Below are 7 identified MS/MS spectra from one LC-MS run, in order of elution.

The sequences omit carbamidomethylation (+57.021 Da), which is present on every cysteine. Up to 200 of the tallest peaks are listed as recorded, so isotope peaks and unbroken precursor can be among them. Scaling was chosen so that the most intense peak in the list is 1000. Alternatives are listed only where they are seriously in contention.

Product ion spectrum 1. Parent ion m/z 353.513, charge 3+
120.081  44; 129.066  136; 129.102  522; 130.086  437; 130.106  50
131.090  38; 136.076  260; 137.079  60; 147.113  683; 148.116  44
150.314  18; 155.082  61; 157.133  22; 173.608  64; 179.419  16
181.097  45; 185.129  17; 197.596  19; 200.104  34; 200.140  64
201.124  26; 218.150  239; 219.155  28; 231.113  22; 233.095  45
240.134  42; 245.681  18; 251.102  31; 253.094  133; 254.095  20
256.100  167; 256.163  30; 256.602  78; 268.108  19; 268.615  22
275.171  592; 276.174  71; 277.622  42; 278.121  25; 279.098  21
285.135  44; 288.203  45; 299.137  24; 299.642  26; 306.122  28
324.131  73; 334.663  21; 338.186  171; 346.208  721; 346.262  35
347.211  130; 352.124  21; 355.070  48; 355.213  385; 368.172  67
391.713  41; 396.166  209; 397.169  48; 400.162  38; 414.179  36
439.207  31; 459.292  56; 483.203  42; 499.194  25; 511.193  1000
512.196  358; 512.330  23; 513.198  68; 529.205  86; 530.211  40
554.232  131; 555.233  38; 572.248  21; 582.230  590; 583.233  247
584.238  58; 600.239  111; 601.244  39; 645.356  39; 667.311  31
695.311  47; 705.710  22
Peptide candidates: {"EFHDALAGAK": "almost certain"}
PTMs: none
Fragment ions: imm F 120.081; int(AG) 129.066; y1-H2O 129.102; y1-NH3 130.086; y1-H2O isotope 130.106; y1-NH3 isotope 131.090; y1 147.113; y1 isotope 148.116; int(AL-CO) 157.133; y4++ 173.608; int(AL) 185.129; int(AGA) 200.104; y2-H2O 200.140; y2-NH3 201.124; y2 218.150; y2 isotope 219.155; int(HD) 253.094; int(HD) isotope 254.095; b4-H2O++ 256.100; int(ALA) 256.163; b4-H2O++ isotope 256.602; y3 275.171; y3 isotope 276.174; int(FH) 285.135; int(HDA) 324.131; y4 346.208; y4 isotope 347.211; y8++ 391.713; b3-H2O 396.166; b3-H2O isotope 397.169; int(FHD) 400.162; b3 414.179; y5 459.292; b4-H2O 511.193; b4-H2O isotope 512.196; b4-H2O 2nd isotope 513.198; b4 529.205; b4 isotope 530.211; a5 572.248; b5-H2O 582.230; b5-H2O isotope 583.233; b5-H2O 2nd isotope 584.238; b5 600.239; b5 isotope 601.244; y7 645.356; b6-H2O 695.311

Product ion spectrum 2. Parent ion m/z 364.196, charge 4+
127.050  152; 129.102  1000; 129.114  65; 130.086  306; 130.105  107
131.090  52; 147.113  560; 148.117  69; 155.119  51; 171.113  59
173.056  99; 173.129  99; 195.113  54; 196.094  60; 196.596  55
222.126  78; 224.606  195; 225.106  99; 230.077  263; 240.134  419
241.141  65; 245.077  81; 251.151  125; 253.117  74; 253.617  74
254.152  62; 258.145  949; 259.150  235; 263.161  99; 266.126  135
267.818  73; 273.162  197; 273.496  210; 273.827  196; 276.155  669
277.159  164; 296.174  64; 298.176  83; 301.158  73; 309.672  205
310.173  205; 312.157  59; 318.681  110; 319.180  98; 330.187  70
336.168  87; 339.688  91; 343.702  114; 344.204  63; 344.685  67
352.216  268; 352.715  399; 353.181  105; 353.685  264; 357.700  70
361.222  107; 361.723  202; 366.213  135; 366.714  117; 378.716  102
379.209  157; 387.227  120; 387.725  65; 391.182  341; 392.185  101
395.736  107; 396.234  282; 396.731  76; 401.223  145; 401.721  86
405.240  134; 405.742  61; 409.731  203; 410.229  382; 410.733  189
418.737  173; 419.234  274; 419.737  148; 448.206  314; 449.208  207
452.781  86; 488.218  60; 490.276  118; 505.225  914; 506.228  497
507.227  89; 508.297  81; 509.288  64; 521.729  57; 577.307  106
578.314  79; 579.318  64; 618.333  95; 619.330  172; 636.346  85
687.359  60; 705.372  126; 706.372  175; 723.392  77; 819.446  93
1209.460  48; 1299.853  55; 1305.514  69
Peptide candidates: {"EKIHQISLGGDEK": "almost certain"}
PTMs: none
Fragment ions: y1-H2O 129.102; y1-NH3 130.086; y1-H2O isotope 130.105; y1-NH3 isotope 131.090; y1 147.113; y1 isotope 148.117; int(LG) 171.113; int(GD) 173.056; y3++ 196.094; y4++ 224.606; y4++ isotope 225.106; int(GGD) 230.077; b2-H2O 240.134; int(DE) 245.077; int(IH) 251.151; y5++ 253.117; b2 258.145; b2 isotope 259.150; int(HQ) 266.126; y2 276.155; y2 isotope 277.159; b5-H2O++ 309.672; b6-H2O++ 366.213; b6-H2O++ isotope 366.714; int(IHQ) 379.209; y3 391.182; y3 isotope 392.185; b7-H2O++ 409.731; b7++ 418.737; y4 448.206; b4-H2O 490.276; y5 505.225; y5 isotope 506.228; y5 2nd isotope 507.227; b5-H2O 618.333; b5 636.346

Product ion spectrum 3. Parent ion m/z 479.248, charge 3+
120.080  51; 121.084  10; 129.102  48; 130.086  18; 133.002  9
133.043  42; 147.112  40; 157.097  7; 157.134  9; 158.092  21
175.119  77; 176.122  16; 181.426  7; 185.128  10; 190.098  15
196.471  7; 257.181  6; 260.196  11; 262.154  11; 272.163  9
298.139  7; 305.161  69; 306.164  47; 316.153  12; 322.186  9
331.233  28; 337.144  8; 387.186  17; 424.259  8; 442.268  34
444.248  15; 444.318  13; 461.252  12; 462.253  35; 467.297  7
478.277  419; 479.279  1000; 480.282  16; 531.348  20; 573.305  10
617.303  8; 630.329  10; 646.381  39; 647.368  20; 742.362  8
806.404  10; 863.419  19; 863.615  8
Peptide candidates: {"KLAEMGCDSIAIK": "almost certain"}
PTMs: only the fixed ones
Fragment ions: y1-H2O 129.102; y1-NH3 130.086; imm C(cam) 133.043; y1 147.112; y2 260.196; y3 331.233; int(DSIA) 387.186; b4-H2O 424.259; b4 442.268; y4 444.318; y5 531.348; b5 573.305; b6 630.329; y6 646.381; y7 806.404; y8 863.419

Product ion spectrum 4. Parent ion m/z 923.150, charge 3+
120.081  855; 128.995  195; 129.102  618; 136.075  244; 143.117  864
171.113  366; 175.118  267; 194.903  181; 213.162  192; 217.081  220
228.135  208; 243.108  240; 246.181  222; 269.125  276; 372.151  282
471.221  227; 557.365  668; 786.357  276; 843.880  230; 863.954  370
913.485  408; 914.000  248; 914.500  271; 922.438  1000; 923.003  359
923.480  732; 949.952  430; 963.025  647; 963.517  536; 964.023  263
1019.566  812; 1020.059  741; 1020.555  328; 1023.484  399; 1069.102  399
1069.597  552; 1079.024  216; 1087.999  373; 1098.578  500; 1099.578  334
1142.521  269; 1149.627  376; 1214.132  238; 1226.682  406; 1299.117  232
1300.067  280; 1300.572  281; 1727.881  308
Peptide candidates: {"VAGNECVIVVNDATVKGGTYYPLTVK": "highly likely"}
PTMs: only the fixed ones
Fragment ions: y1-H2O 129.102; imm Y 136.075; a2 143.117; b2 171.113; int(VI) 213.162; b3 228.135; int(AGN) 243.108; y2 246.181; int(AGNE) 372.151; b5 471.221; y5 557.365; y17++ 913.485; y18++ 963.025; y19++ 1019.566; y19++ isotope 1020.059; y19++ 2nd isotope 1020.555; y20++ 1069.102; y20++ isotope 1069.597; y10 1098.578; y10 isotope 1099.578; y11 1226.682

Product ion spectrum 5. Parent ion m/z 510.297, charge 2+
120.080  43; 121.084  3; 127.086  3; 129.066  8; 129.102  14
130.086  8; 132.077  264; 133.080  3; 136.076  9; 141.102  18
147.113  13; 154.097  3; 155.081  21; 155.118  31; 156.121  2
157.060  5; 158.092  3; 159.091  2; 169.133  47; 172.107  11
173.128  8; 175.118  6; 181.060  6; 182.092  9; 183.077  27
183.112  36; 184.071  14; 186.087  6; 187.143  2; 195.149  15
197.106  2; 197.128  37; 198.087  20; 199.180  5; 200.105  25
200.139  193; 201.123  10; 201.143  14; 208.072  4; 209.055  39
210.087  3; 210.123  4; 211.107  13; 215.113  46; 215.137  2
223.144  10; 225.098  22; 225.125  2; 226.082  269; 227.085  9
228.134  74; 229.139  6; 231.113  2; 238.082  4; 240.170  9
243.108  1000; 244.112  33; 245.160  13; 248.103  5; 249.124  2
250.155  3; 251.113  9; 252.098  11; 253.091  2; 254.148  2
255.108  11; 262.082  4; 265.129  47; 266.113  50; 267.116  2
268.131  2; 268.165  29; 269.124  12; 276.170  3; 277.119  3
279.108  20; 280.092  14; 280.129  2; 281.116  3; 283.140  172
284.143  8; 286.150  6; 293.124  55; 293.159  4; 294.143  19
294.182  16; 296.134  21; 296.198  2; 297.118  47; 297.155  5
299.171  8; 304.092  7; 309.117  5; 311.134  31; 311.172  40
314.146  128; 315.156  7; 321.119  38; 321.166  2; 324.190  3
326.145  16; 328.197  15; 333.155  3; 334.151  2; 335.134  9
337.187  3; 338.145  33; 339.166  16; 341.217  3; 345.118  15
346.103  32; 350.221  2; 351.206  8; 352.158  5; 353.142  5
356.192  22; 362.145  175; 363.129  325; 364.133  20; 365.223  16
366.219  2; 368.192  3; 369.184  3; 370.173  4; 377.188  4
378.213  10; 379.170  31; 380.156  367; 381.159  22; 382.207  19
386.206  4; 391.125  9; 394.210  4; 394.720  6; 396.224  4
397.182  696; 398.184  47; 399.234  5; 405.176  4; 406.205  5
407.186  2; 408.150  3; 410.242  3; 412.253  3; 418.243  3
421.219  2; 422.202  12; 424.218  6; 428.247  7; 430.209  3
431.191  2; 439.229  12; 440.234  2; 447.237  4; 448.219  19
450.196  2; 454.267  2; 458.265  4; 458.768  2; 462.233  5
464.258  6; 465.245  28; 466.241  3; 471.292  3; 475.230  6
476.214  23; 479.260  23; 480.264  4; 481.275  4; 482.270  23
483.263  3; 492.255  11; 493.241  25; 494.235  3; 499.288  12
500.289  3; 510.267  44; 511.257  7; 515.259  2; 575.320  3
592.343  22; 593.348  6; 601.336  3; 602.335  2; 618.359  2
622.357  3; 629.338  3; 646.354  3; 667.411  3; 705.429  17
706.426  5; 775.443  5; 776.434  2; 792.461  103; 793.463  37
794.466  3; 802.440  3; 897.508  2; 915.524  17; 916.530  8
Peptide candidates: {"NISLLNAFK": "highly likely"}
PTMs: none
Fragment ions: imm F 120.080; imm F isotope 121.084; y1-H2O 129.102; y1-NH3 130.086; y1 147.113; a2 200.139; a2 isotope 201.143; b2-H2O 210.123; b2-NH3 211.107; b2 228.134; b2 isotope 229.139; y2-H2O 276.170; y2 294.182; b3-H2O 297.155; b4-H2O 410.242; b4 428.247; y4-NH3 462.233; y4 479.260; y4 isotope 480.264; y5-NH3 575.320; y5 592.343; y5 isotope 593.348; y6 705.429; y6 isotope 706.426; y7 792.461; y7 isotope 793.463; y7 2nd isotope 794.466

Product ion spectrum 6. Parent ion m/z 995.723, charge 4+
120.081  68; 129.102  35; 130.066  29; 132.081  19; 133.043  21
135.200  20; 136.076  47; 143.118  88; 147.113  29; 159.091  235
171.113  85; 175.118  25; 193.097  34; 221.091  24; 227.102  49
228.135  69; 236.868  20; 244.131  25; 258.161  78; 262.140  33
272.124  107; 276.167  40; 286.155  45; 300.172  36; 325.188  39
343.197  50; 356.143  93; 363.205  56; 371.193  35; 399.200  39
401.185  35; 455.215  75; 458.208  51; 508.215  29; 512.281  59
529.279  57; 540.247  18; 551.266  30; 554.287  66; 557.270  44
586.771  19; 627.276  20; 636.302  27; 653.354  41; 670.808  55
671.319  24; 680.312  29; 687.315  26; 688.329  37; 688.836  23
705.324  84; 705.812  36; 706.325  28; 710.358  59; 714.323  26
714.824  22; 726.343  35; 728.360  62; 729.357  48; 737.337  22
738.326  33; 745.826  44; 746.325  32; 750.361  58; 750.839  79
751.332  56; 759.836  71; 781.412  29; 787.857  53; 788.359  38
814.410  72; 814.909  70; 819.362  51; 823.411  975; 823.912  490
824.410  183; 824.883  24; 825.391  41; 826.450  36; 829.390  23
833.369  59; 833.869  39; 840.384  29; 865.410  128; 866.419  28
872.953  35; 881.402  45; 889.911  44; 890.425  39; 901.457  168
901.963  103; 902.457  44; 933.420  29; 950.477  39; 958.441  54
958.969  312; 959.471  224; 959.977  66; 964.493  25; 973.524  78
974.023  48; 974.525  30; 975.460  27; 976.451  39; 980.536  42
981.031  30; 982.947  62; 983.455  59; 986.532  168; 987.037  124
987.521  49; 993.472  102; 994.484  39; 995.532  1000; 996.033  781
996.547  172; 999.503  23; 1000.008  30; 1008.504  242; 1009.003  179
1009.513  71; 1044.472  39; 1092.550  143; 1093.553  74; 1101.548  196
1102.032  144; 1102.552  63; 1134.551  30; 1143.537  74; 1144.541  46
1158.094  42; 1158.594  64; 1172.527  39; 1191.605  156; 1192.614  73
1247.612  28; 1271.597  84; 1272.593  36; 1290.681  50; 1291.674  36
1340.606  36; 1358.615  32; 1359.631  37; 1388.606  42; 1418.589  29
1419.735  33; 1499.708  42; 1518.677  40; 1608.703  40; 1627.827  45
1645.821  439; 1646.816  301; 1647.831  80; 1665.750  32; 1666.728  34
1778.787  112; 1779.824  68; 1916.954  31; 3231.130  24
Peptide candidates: {"VAGYGMIEHGQQSCFLWVDGVPEEVVVQHSELHDK": "almost certain"}
PTMs: only the fixed ones
Fragment ions: imm F 120.081; y1-H2O 129.102; imm C(cam) 133.043; imm Y 136.076; a2 143.118; y1 147.113; imm W 159.091; b2 171.113; int(GY-CO) 193.097; int(GY) 221.091; int(PE) 227.102; b3 228.135; y2-H2O 244.131; int(WV-CO) 258.161; y2 262.140; int(VDG) 272.124; int(WV) 286.155; int(LW) 300.172; int(VDGV) 371.193; y3 399.200; int(WVD) 401.185; int(VPEE) 455.215; int(WVDG) 458.208; y4 512.281; int(PEEVV) 554.287; b12++ 636.302; int(PEEVVV) 653.354; b13-H2O++ 670.808; y12++ 710.358; y6 728.360; y6 isotope 729.357; b14++ 759.836; y14-H2O++ 814.410; y14-H2O++ isotope 814.909; y14++ 823.411; y14++ isotope 823.912; y14++ 2nd isotope 824.410; b15++ 833.369; b15++ isotope 833.869; y7 865.410; y7 isotope 866.419; y15++ 872.953; b16-NH3++ 881.402; b16++ 889.911; y16++ 901.457; y16++ isotope 901.963; y16++ 2nd isotope 902.457; y17-NH3++ 950.477; b9 958.441; y17++ 958.969; y17++ isotope 959.471; y17++ 2nd isotope 959.977; y8-H2O 975.460; y8-NH3 976.451; b17++ 982.947; b17++ isotope 983.455; y8 993.472; y18-H2O++ 999.503; y18-H2O++ isotope 1000.008; y18++ 1008.504; y18++ isotope 1009.003; y18++ 2nd isotope 1009.513; y9 1092.550; y9 isotope 1093.553; y19++ 1101.548; y29+++ 1134.551; b11 1143.537; b11 isotope 1144.541; y20++ 1158.094; y20++ isotope 1158.594; y10 1191.605; y10 isotope 1192.614; b12 1271.597; b12 isotope 1272.593; y11 1290.681; y11 isotope 1291.674; b13-H2O 1340.606; b13 1358.615; y12 1419.735; b14 1518.677; y14-H2O 1627.827; y14 1645.821; y14 isotope 1646.816; y14 2nd isotope 1647.831; b15 1665.750; b16 1778.787; y17 1916.954

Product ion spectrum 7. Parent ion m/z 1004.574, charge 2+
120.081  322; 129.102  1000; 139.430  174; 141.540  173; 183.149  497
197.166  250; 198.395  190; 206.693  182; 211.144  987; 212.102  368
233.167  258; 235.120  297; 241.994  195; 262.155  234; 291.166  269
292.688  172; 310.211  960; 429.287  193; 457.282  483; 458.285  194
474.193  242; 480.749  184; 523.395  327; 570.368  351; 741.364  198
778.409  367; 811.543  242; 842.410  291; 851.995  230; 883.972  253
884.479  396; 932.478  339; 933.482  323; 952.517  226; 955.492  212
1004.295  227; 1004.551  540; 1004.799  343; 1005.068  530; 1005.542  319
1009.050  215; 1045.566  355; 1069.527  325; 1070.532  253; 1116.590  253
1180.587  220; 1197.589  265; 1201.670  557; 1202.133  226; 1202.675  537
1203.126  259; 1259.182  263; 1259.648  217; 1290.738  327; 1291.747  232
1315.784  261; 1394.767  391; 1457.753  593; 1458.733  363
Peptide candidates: {"KIPLVFLQNITGFM[+15.9949]VGSK": "highly likely"}
PTMs: oxidation on M14
Fragment ions: imm F 120.081; y1-H2O 129.102; y3 291.166; y7 741.364; y8-CH4SO 778.409; b7 811.543; y8 842.410; y16++ 883.972; y16++ isotope 884.479; y9 955.492; y10-CH4SO 1005.542; y10 1069.527; y10 isotope 1070.532; y11-NH3 1180.587; y11 1197.589; y13 1457.753

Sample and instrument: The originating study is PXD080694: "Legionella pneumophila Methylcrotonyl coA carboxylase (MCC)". Species in the dataset: Legionella pneumophila subsp. pneumophila and Legionella pneumophila subsp. pneumophila str. Philadelphia 1. Conditions of this sample: strain: Philadelphia 1 (ATCC 33152); extract: StrepXT affinity purification, SDS-PAGE gel band. Protein digestion was performed with trypsin. Acquisition instrument: Orbitrap Exploris 240.